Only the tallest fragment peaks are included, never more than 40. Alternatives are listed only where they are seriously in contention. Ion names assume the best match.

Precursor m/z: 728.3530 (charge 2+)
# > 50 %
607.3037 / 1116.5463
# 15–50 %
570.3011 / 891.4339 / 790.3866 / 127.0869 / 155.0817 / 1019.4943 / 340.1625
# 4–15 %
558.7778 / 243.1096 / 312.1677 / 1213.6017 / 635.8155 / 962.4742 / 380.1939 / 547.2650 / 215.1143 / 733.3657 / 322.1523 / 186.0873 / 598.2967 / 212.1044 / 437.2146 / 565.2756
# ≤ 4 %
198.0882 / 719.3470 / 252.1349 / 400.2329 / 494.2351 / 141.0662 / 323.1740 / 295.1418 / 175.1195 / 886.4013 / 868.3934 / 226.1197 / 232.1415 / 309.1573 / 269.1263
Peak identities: none made
Ranked matches: unassigned

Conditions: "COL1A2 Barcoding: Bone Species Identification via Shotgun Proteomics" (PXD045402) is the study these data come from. The study develops a collagen (COL1A2) protein barcoding method that identifies the species of fragmentary bones by shotgun proteomics and sequence database searches. Bone samples from 30 vertebrate species, from mammals to fish, were analysed. Sample conditions: material: bone; organism: Xiphias gladius (swordfish); extract: EDTA-decalcified, heat-gelatinized collagen, trypsin digest. Proteins were digested with trypsin. Spectra were recorded on Q Exactive using HCD fragmentation.